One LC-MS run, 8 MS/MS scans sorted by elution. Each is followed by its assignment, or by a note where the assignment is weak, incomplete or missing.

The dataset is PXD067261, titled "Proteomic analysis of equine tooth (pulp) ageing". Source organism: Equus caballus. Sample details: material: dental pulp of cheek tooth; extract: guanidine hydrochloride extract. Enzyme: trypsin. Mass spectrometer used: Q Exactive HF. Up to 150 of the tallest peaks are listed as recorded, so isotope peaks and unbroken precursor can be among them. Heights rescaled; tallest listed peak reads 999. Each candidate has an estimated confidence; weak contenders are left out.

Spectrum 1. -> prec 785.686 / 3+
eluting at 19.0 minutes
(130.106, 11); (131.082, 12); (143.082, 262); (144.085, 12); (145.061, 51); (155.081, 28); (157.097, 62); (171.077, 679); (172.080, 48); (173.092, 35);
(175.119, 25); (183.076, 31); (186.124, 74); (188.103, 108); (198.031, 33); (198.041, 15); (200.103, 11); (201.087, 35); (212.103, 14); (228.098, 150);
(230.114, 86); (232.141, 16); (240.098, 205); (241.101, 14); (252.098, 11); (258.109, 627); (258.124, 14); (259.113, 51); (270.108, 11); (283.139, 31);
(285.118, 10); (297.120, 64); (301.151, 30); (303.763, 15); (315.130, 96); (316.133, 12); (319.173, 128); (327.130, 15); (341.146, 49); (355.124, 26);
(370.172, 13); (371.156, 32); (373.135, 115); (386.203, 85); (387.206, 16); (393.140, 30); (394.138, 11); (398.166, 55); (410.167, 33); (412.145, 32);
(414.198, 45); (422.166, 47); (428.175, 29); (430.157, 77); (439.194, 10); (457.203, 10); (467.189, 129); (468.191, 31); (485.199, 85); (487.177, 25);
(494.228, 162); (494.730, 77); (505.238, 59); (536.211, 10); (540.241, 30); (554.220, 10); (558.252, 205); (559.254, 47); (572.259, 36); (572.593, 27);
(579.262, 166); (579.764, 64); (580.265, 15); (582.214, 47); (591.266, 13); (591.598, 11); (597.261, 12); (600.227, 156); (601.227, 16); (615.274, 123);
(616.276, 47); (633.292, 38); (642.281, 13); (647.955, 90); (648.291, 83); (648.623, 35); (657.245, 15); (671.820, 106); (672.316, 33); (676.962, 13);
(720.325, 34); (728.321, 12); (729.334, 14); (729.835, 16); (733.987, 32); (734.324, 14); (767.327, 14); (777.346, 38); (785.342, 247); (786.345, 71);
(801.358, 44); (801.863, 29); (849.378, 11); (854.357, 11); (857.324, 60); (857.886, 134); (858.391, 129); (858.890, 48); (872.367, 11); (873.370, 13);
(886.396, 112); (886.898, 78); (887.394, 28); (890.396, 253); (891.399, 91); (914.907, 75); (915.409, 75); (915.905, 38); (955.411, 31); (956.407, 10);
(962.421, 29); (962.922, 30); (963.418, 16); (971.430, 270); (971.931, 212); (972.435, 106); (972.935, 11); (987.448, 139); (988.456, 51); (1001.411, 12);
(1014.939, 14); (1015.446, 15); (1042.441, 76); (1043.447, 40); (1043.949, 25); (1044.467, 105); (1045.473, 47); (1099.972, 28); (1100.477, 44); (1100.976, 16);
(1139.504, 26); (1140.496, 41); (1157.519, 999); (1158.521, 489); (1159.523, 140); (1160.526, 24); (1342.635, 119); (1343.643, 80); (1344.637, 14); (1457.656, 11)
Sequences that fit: no confident match

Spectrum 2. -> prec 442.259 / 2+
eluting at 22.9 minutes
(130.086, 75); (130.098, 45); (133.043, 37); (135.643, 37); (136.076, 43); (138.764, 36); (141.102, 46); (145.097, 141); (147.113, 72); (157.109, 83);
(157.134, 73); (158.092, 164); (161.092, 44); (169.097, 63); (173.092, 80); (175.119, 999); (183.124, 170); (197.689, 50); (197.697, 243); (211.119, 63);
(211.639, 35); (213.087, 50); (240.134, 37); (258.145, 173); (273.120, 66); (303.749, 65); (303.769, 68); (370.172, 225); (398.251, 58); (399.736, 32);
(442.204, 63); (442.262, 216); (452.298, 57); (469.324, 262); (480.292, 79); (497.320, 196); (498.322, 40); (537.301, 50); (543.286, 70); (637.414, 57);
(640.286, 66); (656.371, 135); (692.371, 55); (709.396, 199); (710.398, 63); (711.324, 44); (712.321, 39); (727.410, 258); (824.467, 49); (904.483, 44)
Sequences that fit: no confident match

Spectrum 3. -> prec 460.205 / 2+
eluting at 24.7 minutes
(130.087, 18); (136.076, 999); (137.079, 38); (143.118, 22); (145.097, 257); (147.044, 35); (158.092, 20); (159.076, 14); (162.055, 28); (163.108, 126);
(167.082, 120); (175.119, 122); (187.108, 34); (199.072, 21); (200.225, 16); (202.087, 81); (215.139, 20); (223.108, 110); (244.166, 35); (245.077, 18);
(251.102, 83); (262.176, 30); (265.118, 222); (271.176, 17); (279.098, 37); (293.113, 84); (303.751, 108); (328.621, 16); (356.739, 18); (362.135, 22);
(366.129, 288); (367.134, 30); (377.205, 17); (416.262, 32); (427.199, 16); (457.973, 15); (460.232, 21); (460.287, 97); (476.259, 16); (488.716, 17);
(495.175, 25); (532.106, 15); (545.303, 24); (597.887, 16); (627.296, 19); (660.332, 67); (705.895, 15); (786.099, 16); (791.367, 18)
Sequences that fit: not identified

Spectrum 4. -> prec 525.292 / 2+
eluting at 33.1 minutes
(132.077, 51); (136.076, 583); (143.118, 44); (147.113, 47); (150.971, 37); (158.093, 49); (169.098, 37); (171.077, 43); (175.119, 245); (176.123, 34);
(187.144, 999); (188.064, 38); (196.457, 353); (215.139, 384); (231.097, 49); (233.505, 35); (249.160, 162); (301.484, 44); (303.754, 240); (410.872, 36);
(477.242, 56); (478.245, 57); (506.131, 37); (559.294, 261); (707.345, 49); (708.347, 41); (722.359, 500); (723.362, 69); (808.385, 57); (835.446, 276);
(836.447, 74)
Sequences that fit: unidentified

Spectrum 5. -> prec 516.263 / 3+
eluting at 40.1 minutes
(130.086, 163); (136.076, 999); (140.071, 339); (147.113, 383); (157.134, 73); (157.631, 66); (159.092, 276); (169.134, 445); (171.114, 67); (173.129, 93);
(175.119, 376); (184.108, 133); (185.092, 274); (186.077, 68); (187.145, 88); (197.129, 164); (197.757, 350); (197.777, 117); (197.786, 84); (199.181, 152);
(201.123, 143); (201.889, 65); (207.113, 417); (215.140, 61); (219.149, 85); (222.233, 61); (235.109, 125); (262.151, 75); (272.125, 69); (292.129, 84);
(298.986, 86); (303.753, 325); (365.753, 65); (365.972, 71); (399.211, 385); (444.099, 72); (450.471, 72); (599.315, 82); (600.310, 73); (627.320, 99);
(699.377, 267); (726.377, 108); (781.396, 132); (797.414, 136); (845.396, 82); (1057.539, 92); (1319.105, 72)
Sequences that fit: unidentified

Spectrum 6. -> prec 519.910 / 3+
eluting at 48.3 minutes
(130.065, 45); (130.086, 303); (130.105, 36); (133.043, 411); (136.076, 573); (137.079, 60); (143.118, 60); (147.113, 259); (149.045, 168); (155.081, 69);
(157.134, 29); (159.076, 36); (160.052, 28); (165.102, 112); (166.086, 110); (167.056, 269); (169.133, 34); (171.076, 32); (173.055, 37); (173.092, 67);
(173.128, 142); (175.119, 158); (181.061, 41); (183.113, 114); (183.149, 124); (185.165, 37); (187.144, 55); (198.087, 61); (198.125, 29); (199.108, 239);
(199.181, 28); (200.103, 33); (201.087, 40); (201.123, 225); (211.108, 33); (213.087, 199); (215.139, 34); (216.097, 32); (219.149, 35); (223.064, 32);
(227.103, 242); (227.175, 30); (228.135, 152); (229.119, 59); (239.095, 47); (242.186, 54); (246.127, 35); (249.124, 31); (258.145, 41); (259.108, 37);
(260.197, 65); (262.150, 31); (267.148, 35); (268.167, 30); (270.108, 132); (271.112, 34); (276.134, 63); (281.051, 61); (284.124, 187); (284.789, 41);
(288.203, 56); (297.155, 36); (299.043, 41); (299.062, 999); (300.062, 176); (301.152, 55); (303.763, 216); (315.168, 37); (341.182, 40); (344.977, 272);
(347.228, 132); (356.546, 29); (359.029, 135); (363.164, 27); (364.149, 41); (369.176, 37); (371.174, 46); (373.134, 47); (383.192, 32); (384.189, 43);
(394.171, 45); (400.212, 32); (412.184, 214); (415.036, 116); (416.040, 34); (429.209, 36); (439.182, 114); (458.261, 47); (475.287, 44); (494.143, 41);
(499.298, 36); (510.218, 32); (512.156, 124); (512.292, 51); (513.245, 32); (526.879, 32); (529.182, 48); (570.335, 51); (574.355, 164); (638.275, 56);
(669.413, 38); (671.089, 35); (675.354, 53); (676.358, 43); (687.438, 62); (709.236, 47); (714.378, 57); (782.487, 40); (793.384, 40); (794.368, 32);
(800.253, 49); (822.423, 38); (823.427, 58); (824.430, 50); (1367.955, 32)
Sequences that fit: no confident match

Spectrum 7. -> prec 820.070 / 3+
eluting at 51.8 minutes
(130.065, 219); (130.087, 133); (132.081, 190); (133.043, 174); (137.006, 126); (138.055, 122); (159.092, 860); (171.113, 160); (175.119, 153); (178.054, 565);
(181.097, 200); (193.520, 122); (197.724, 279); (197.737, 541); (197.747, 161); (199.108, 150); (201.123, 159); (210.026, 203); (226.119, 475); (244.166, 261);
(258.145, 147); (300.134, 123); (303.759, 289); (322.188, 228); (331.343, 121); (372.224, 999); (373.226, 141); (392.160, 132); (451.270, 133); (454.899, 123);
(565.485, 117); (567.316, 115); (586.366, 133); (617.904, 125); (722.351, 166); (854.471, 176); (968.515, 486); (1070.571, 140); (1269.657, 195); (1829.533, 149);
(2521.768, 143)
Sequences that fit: no reliable match

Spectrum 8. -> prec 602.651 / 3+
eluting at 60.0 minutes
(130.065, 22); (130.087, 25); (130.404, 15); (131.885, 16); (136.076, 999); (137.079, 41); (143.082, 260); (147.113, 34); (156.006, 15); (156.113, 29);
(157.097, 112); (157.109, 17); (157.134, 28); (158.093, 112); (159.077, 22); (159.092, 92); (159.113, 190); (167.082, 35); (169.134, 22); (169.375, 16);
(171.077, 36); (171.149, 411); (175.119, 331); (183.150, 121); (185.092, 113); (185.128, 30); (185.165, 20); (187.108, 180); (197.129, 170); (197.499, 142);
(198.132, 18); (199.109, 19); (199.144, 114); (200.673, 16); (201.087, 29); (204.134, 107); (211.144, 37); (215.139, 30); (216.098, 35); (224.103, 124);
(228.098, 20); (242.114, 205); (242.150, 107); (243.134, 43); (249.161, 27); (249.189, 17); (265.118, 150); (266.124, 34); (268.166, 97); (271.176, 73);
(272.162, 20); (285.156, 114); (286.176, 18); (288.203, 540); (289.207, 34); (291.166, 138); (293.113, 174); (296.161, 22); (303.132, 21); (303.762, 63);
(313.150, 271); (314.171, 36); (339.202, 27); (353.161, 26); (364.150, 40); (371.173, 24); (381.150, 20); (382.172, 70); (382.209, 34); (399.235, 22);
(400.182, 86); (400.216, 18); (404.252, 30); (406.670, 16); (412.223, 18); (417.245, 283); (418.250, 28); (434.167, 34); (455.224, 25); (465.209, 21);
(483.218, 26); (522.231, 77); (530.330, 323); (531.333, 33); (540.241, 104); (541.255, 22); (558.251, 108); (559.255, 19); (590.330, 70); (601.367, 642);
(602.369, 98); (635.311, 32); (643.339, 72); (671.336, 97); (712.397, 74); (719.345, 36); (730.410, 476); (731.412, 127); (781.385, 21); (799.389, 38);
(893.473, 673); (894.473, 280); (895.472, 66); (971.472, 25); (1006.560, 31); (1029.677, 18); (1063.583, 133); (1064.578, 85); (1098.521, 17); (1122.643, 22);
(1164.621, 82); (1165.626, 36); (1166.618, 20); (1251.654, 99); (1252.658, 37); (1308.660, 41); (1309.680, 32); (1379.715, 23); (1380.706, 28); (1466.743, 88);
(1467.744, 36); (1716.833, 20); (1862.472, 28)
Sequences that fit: none found
Seems to contain ions of: AAVPSGASTGIYEALELR [z=3] - b2 143.082, y1 175.119, b3 242.150, y2 288.203, b4 339.202, y3 417.245, y4 530.330, y5 601.367, y6 730.410, b10 799.389, y7 893.473, y8 1006.560, y9 1063.583, y10 1164.621, y11 1251.654, y13 1379.715, y14 1466.743